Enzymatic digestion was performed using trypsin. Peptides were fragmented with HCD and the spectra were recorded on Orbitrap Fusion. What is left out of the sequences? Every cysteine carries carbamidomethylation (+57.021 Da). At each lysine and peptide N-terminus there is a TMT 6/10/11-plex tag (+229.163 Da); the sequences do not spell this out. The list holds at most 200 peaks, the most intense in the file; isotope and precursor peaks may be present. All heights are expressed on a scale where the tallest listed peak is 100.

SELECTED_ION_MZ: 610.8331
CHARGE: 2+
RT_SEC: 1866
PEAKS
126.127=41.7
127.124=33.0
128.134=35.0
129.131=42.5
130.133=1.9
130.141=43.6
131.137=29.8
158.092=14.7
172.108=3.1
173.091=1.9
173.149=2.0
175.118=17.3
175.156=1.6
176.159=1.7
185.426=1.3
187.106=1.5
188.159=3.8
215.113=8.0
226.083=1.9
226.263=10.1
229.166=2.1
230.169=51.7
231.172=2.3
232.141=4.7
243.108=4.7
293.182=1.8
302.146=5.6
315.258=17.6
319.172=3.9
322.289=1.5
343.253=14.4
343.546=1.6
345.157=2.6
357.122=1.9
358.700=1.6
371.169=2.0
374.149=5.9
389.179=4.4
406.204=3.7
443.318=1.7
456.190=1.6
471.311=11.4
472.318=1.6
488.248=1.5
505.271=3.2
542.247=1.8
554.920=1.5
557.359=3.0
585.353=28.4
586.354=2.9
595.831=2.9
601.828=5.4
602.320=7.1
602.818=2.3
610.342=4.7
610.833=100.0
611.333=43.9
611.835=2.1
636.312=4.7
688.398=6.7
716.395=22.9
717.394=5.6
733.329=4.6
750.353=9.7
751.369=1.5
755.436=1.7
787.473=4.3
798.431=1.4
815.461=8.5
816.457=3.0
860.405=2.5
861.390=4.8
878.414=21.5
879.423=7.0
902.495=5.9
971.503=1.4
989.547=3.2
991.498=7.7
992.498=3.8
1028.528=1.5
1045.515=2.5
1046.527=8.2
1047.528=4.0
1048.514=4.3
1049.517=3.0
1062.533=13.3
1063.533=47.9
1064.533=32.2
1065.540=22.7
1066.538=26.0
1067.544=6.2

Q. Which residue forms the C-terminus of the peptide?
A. It is arginine (R).

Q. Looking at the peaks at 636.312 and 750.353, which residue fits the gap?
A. The separation is 114.041, consistent with asparagine (N) at residue mass 114.043.

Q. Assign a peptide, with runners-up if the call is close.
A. IQNMVSSGR
Confidence: 99%

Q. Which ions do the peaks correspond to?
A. 175.118 = y1; 232.141 = y2; 319.172 = y3; 406.204 = y4; 505.271 = y5; 636.312 = y6; 750.353 = y7; 878.414 = y8; 343.253 = b1; 471.311 = b2; 585.353 = b3; 716.395 = b4; 815.461 = b5; 902.495 = b6; 158.092 = y1-NH3; 215.113 = y2-NH3; 302.146 = y3-NH3; 389.179 = y4-NH3; 488.248 = y5-NH3; 733.329 = y7-NH3; 860.405 = y8-H2O; 861.390 = y8-NH3; 798.431 = b5-NH3; 1028.528 = b8-H2O; 315.258 = a1; 443.318 = a2; 557.359 = a3; 688.398 = a4; 787.473 = a5; 601.828 = p-H2O 2+; 602.320 = p-NH3 2+; 610.833 = p 2+; 187.106 = int. VS; 243.108 = int. QN; 345.157 = int. NMV; 374.149 = int. QNM; 230.169 = intact tag; 126.127 = reporter ion; 127.124 = reporter ion; 128.134 = reporter ion; 129.131 = reporter ion; 130.133 = reporter ion; 130.141 = reporter ion; 131.137 = reporter ion; 231.172 = intact tag isotope; 472.318 = b2 isotope; 586.354 = b3 isotope; 602.818 = p-NH3 2+ isotope; 611.333 = p 2+ isotope; 611.835 = p 2+ 2nd isotope; 717.394 = b4 isotope; 879.423 = y8 isotope